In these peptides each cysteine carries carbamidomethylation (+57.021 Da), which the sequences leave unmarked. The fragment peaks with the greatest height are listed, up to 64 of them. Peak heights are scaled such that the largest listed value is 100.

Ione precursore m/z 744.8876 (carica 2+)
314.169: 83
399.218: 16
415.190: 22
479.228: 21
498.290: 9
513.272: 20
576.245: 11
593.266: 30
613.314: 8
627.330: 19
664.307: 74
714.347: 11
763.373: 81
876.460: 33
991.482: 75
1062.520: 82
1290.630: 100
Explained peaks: b3 = 314.169 | y3 = 479.228 | b5 = 498.290 | y4-NH3 = 576.245 | y4 = 593.266 | b6 = 613.314 | y5 = 664.307 | y6 = 763.373 | y7 = 876.460 | y8 = 991.482 | y9 = 1062.520 | y11 = 1290.630
Possible identities:
- VVDLADIVANNW(diox)K (good)
Modified residues: dioxidation on W12
Formula: C66H105N17O22
Monoisotopic mass: 1487.7620 Da
Matched intensity: 87%
Cleavages seen: 9 of 12
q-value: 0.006
Order not shown by the fragments: N11-K13

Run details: This sample is of Arabidopsis thaliana origin. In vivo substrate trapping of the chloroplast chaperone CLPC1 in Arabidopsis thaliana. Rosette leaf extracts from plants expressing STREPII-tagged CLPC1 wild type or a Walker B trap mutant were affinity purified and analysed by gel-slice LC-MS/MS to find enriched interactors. Recorded for this sample: material: rosette leaf, StrepTactin affinity eluate. The proteins underwent trypsin digestion. Instrument: Q Exactive.